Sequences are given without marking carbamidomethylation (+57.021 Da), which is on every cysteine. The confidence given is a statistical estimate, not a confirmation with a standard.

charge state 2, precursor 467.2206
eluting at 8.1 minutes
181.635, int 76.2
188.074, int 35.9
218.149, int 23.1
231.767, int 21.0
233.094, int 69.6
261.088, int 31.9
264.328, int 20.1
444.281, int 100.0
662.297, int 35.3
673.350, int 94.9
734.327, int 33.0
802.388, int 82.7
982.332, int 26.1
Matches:
#1 MENDPTVK (confidence 90%)
Matched intensity: 58% | Cleavages seen: 3 of 7 | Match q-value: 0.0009 | Order not shown by the fragments: N3-D4, P5-K8
Marked peaks: y4 at 444.28, y6 at 673.35, y7 at 802.39, b2 at 261.09, a2 at 233.09

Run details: The analysed material came from Saccharomyces cerevisiae. Digestion enzyme: trypsin. Instrument used: Orbitrap Eclipse. Fragmentation used: HCD.